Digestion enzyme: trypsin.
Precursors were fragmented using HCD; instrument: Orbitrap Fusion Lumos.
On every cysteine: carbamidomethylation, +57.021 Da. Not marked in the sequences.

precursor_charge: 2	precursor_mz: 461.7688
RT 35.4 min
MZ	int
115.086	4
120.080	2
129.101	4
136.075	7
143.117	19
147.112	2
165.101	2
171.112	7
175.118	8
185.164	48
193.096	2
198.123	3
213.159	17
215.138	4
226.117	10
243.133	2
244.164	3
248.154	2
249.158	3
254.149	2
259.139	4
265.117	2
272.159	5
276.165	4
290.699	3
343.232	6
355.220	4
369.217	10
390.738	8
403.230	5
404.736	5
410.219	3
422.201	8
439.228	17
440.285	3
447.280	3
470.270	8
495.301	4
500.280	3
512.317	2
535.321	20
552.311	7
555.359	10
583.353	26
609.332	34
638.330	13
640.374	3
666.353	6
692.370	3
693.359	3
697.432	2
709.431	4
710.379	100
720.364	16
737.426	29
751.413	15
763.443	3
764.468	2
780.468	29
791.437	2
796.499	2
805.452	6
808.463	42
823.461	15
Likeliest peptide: VLTGIYTR
Certainty: almost certain, 99%
Close rivals: none found
PTMs: none
Formula: C42H71N11O12
Monoisotopic mass: 921.5284 Da
Error: -5.8 ppm
Explained intensity: 50%
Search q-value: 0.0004
Precursor neutral mass: 921.523 Da
Order not shown by the fragments: none
Identified fragments: imm(Y) (136.075) | internal-GI-CO (143.117) | internal-GI (171.112) | y1 (175.118) | a2 (185.164) | b2 (213.159) | internal-LT (215.138) | internal-LTG-H2O (254.149) | y2-NH3 (259.139) | internal-YT (265.117) | internal-LTG (272.159) | y2 (276.165) | y7-H2O²⁺ (403.230) | y3-NH3 (422.201) | y3 (439.228) | y4 (552.311) | y5 (609.332) | y6-H2O (692.370) | y6-NH3 (693.359) | y6 (710.379) | y7-H2O (805.452) | y7 (823.461)